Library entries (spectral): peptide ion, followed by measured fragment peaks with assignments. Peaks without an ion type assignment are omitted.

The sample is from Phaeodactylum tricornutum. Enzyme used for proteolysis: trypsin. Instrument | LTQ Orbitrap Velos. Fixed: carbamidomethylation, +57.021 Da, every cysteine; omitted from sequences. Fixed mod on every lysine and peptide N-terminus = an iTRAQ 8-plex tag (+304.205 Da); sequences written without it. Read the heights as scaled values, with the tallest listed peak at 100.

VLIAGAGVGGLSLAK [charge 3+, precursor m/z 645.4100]
129.102: 7 [internal GV-CO]
157.097: 4 [internal GV]
173.129: 10 [internal LS-CO]
183.113: 4 [internal LS-H2O]
201.124: 10 [internal LS]
214.119: 5 [internal GVG]
228.134: 3 [internal AGV]
257.124: 4 [internal AGAG]
305.209: 7 [intact tag]
315.166: 7 [internal GGLS]
404.277: 23 [b(1)]
451.315: 54 [y(1)]
489.365: 3 [a(2)]
517.361: 28 [b(2)]
522.352: 94 [y(2)]
630.446: 38 [b(3)]
635.436: 35 [y(3)]
701.483: 26 [b(4)]
704.456: 3 [y(4)-H2O]
722.468: 63 [y(4)]
758.503: 27 [b(5)]
801.547: 4 [a(6)]
829.542: 27 [b(6)]
835.550: 6 [y(5)]
886.563: 100 [b(7)]
892.571: 9 [y(6)]
931.585: 4 [y(7)-H2O]
949.594: 29 [y(7)]
957.632: 4 [a(8)]
985.632: 25 [b(8)]
1042.652: 11 [b(9)]
1099.673: 44 [b(10)]
1105.690: 3 [y(9)]
1281.783: 9 [b(12)-H2O]
Reliability: very high

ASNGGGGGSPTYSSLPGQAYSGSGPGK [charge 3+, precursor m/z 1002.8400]
136.076: 6 [imm. Y]
283.140: 11 [internal PGQ]
305.210: 4 [intact tag]
354.179: 9 [internal PGQA]
376.245: 4 [b(1)]
451.317: 10 [y(1)]
517.240: 7 [internal PGQAY]
604.267: 4 [internal PGQAYS]
605.389: 12 [y(3)]
662.409: 13 [y(4)]
696.359: 6 [y(12)-H2O++]
705.369: 100 [y(12)++]
749.444: 5 [y(5)]
761.914: 8 [y(13)++]
806.463: 17 [y(6)]
893.494: 18 [y(7)]
949.460: 29 [b(9)]
996.841: 6 [prec-H2O+++]
1029.528: 6 [y(18)++]
1056.560: 22 [y(8)]
1127.597: 15 [y(9)]
1147.559: 8 [b(11)]
1310.626: 8 [b(12)]
1312.669: 6 [y(11)]
1391.731: 4 [y(12)-H2O]
1397.660: 6 [b(13)]
1409.729: 83 [y(12)]
1466.669: 9 [b(14)-H2O]
1484.685: 6 [b(14)]
1579.769: 4 [b(15)-H2O]
1597.771: 54 [b(15)]
Reliability: very high